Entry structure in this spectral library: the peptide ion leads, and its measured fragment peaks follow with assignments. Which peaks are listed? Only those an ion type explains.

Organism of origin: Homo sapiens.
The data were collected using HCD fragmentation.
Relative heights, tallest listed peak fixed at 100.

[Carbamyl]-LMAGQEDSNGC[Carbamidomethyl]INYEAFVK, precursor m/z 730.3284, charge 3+
(101.071, 4) <Q immonium>;(102.055, 4) <E immonium>;(120.081, 10) <F immonium>;(129.102, 21) <a1>;(130.086, 11) <y1-17>;(133.043, 17) <C(cam) immonium>;(136.076, 15) <Y immonium>;(147.113, 34) <y1>
(172.072, 6) <int NG>;(202.083, 3) <int SN>;(218.060, 5) <int GC[Carbamidomethyl]>;(228.134, 11) <int IN>;(246.182, 19) <y2>;(257.124, 3) <int AGQ>;(259.105, 11) <int SNG>;(260.143, 10) <a2>
(274.123, 4) <int C[Carbamidomethyl]I>;(278.114, 5) <int NY>;(288.138, 50) <b2>;(293.113, 5) <int YE>;(359.175, 21) <b3>;(374.131, 4) <int DSNG>;(386.167, 4) <int AGQE>;(393.250, 23) <y3>
(416.197, 6) <b4>;(464.288, 28) <y4>;(478.192, 9) <int NYEA>;(516.261, 3) <a5>;(527.227, 4) <b5-17>;(544.256, 25) <b5>;(593.330, 25) <y5>;(673.297, 17) <b6>
(756.394, 35) <y6>;(788.326, 25) <b7>;(853.410, 10) <y7-17>;(857.346, 6) <b8-18>;(870.437, 100) <y7>;(875.355, 7) <b8>;(942.914, 5) <y17-17^2+>;(983.521, 50) <y8>
(989.406, 5) <b9>;(1046.418, 9) <b10>;(1143.552, 15) <y9>;(1189.426, 6) <b11-17>;(1200.573, 19) <y10>;(1206.450, 4) <b11>;(1207.448, 5) <b11 M+1>
Match probability: 99%

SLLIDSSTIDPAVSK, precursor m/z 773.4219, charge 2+
(129.102, 12) <y1-18>;(147.113, 10) <y1>;(169.097, 6) <int PA>;(173.128, 53) <a2>;(199.180, 22) <int LL-28>;(201.123, 100) <b2>;(213.087, 6) <int DP>;(227.175, 14) <int LL>
(229.118, 15) <int ID>;(234.144, 18) <y2>;(314.207, 74) <b3>;(333.214, 5) <y3>;(342.202, 22) <int LID>;(355.198, 5) <int PAVS>;(501.303, 89) <y5>;(616.328, 22) <y6>
(729.416, 12) <y7>;(830.460, 18) <y8>;(917.490, 15) <y9>;(1004.525, 28) <y10>;(1119.553, 69) <y11>;(1232.636, 33) <y12>
Match probability: 99%

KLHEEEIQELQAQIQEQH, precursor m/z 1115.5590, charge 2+
(101.072, 12) <Q immonium>;(110.072, 72) <H immonium>;(156.077, 100) <y1>;(200.104, 9) <int QA>;(242.151, 14) <int IQ>;(251.151, 11) <int LH>;(258.109, 11) <int QE>;(266.125, 18) <y2-18>
(267.109, 58) <y2-17>;(284.136, 26) <y2>;(361.234, 14) <b3-18>;(368.158, 8) <int QEQ-18>;(371.194, 11) <int EIQ>;(379.246, 20) <b3>;(386.166, 15) <int QEQ>;(395.167, 20) <y3-18>
(396.157, 10) <y3-17>;(413.180, 36) <y3>;(508.289, 13) <b4>;(523.226, 17) <y4-18>;(524.213, 37) <y4-17>;(541.237, 51) <y4>;(637.336, 17) <b5>;(654.321, 46) <y5>
(748.357, 8) <b6-18>;(765.351, 17) <y6-17>;(766.368, 37) <b6>;(782.378, 22) <y6>;(788.904, 8) <b13^2+>;(789.404, 9) <b13^2+ M+1>;(845.441, 7) <b14^2+>;(853.416, 53) <y7>
(879.460, 49) <b7>;(963.472, 8) <y8-18>;(964.451, 18) <y8-17>;(974.000, 8) <b16^2+>;(981.476, 32) <y8>;(986.471, 11) <y16-17^2+>;(994.973, 38) <y16^2+>;(1007.513, 24) <b8>
(1038.025, 10) <b17^2+>;(1051.510, 10) <y17^2+>;(1094.565, 35) <y9>;(1106.555, 20) <parent-18^2+>;(1107.052, 39) <parent-17^2+>;(1118.546, 8) <b9-18>;(1136.554, 30) <b9>;(1223.608, 24) <y10>
(1249.641, 40) <b10>;(1334.621, 23) <y11-17>;(1351.658, 22) <y11>;(1377.707, 32) <b11>;(1448.740, 29) <b12>;(1464.736, 19) <y12>;(1576.802, 22) <b13>;(1593.778, 13) <y13>
(1689.867, 18) <b14>;(1690.880, 21) <b14 M+1>;(1722.813, 13) <y14>;(1817.917, 10) <b15>;(1851.855, 13) <y15>;(2075.031, 7) <b17>
Match probability: 99%